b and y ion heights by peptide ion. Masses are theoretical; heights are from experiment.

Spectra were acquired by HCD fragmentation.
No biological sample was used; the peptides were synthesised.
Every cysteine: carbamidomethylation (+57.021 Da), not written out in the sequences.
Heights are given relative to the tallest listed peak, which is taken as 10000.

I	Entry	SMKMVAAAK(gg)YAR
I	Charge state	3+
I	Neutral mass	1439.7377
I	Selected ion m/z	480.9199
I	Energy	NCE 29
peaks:
175.119 [3401] = y1
219.080 [800] = b2
246.156 [2600] = y2
324.664 [300] = b6^2
326.182 [1400] = y4^2
347.175 [500] = b3
361.701 [2000] = y5^2
397.219 [900] = y6^2
409.219 [10000] = y3
432.738 [200] = y7^2
478.215 [1600] = b4
577.284 [2100] = b5
611.840 [900] = y10^2
648.321 [2800] = b6
651.357 [4700] = y4
677.360 [200] = y11^2
719.358 [2200] = b7
722.394 [4099] = y5
790.395 [800] = b8
793.432 [2500] = y6
864.469 [1600] = y7
963.537 [600] = y8

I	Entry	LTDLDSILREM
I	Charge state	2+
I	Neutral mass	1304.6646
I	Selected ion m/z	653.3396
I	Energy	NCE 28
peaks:
150.058 [500] = y1
215.139 [5801] = b2
279.101 [500] = y2
330.166 [7100] = b3
435.202 [3999] = y3
443.250 [1400] = b4
488.760 [200] = y8^2
514.293 [500] = b9^2
546.274 [100] = y9^2
548.286 [5400] = y4
558.277 [1801] = b5
578.814 [900] = b10^2
596.798 [600] = y10^2
645.309 [800] = b6
661.370 [2200] = y5
748.402 [6299] = y6
758.393 [600] = b7
863.429 [10000] = y7
871.477 [200] = b8
976.513 [3301] = y8
1027.578 [1300] = b9
1091.540 [9702] = y9
1156.621 [400] = b10
1192.588 [2800] = y10

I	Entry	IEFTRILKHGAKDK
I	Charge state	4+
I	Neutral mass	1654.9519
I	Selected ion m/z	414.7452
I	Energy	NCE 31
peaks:
147.113 [4099] = y1
243.134 [1200] = b2
259.650 [100] = y5^2
262.140 [900] = y2
328.180 [4900] = y6^2
390.235 [300] = y3
392.227 [400] = y7^2
422.926 [400] = y11^3
448.769 [400] = y8^2
461.272 [500] = y4
471.949 [6099] = y12^3
503.956 [400] = b13^3
514.963 [10000] = y13^3
518.293 [4199] = y5
569.840 [300] = b9^2
633.886 [800] = y11^2
647.351 [500] = b5
655.352 [1801] = y6
707.420 [400] = y12^2
760.435 [900] = b6

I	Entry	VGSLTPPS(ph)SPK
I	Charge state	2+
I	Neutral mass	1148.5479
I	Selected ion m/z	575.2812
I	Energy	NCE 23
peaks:
147.113 [300] = y1
157.097 [400] = b2
244.129 [1100] = b3
244.166 [300] = y2
357.213 [800] = b4
397.178 [400] = y7^2
458.261 [2900] = b5
692.302 [10000] = y6
793.349 [3401] = y7
906.433 [500] = y8
1050.487 [300] = y10